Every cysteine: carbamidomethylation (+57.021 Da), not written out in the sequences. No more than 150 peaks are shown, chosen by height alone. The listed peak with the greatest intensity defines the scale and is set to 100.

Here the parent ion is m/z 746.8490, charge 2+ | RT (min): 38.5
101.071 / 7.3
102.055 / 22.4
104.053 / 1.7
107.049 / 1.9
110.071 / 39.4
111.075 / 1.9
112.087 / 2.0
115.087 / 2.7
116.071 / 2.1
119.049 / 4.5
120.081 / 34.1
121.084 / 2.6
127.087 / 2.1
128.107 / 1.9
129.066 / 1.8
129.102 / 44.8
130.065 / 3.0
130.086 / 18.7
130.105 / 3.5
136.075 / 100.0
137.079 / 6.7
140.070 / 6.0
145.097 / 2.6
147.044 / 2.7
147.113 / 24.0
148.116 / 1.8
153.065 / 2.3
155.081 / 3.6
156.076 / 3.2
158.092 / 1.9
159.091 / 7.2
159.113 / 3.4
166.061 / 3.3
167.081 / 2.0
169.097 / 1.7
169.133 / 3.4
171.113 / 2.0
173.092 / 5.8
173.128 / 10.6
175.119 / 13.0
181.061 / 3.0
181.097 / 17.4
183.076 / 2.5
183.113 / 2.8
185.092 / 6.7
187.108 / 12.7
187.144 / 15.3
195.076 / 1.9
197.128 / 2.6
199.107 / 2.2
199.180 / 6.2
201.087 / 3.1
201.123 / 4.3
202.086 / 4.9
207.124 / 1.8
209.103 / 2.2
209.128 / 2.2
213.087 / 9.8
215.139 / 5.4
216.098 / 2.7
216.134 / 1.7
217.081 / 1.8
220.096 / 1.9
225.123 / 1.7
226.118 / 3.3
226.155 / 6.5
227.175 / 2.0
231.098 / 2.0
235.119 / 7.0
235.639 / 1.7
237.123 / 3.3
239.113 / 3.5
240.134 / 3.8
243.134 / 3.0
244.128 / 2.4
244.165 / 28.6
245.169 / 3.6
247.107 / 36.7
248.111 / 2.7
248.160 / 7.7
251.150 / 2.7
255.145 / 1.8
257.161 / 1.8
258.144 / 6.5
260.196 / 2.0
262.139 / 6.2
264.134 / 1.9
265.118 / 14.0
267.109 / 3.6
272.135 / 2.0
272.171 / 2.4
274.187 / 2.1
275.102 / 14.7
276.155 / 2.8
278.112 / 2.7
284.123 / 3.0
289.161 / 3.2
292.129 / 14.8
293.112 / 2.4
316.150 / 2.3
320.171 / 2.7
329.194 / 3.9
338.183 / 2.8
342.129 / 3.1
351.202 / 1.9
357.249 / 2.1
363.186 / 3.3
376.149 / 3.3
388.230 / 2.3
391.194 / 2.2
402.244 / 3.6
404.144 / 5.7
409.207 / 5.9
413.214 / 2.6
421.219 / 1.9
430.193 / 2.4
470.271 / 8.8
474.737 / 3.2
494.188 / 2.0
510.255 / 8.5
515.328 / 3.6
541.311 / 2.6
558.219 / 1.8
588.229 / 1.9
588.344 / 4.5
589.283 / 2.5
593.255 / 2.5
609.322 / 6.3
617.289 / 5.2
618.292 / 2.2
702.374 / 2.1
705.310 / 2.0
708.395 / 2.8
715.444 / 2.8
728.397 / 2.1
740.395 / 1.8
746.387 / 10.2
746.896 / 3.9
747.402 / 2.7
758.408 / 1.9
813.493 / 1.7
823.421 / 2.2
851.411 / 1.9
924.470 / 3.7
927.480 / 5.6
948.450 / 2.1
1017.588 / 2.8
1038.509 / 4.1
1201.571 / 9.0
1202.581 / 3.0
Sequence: YQYNTDVVFDTK, 99%
Mods: none
Error: -3.2 ppm
Backbone bonds with an ion: 10 of 11
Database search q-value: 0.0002
Neutral mass: 1491.683 Da
Identified fragments:
  101.071 immonium Q
  120.081 immonium F
  121.084 immonium F M+1
  129.102 y1-H2O
  130.086 y1-NH3
  130.105 y1-H2O M+1
  136.075 immonium Y
  137.079 immonium Y M+1
  147.113 y1
  148.116 y1 M+1
  248.160 y2
  264.134 a2
  275.102 b2-NH3
  292.129 b2
  316.150 internal TDV
  363.186 y3
  430.193 internal NTDV
  494.188 internal YNTD
  510.255 y4
  609.322 y5
  708.395 y6
  823.421 y7
  924.470 y8
  1038.509 y9
  1201.571 y10
  1202.581 y10 M+1

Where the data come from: Peptides were generated by digestion with trypsin. Instrument of acquisition: Q Exactive HF-X.